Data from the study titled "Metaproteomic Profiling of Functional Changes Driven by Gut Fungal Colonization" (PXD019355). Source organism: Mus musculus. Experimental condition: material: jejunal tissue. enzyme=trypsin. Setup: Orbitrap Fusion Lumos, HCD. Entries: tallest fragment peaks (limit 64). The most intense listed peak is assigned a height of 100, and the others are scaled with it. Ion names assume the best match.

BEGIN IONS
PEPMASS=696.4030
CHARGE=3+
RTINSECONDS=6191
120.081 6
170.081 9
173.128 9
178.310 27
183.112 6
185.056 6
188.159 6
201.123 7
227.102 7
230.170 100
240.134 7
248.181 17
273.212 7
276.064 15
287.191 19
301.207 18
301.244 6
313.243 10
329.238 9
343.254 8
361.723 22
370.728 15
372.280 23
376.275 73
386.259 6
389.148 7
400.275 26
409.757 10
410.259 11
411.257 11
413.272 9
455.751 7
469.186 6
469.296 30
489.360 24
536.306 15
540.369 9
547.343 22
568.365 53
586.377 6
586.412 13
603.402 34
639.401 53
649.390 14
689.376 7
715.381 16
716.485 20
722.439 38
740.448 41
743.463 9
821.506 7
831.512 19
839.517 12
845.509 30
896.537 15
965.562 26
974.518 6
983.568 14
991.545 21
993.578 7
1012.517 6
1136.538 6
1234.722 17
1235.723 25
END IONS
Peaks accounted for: 376.275 (y1 +K[TMT6plex]); 489.360 (y2 +L); 603.402 (y3 +N); 716.485 (y4 +L); 831.512 (y5 +D); 991.545 (y6 +C[Carbamidomethyl]); 301.207 (b1 +[TMT6plex]-A); 469.296 (b3 +PA); 568.365 (b4 +V); 639.401 (b5 +A); 740.448 (b6 +T); 839.517 (b7 +V); 896.537 (b8 +G); 983.568 (b9 +S); 586.377 (y3-NH3); 974.518 (y6-NH3); 722.439 (b6-H2O); 821.506 (b7-H2O); 965.562 (b9-H2O); 273.212 (a1); 540.369 (a4); 173.128 (int TV-CO); 183.112 (int TV-H2O); 201.123 (int TV); 276.064 (int C[Carbamidomethyl]D); 389.148 (int IC[Carbamidomethyl]D); 230.170 (intact tag)
Peptide candidates:
1. [TMT6plex]-APAVATVGSIC[Carbamidomethyl]DLNLK[TMT6plex] | 99%
Modified residues: a TMT 6/10/11-plex tag on the N-terminus, carbamidomethylation on C11 and a TMT 6/10/11-plex tag on K16
Formula: C86[13C]8H161N21[15N]2O27S
Error: +0.5 ppm
Intensity explained: 59%
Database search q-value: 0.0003
Residues the ladder does not order: P2-A3
Probably co-isolated: [TMT6plex]-GIFPVLC[Carbamidomethyl]K[TMT6plex], 2+, precursor 696.43. Ions: 400.275 (b2); 536.306 (y2); 547.343 (b3); 649.390 (y3); 743.463 (b5); 845.509 (y5)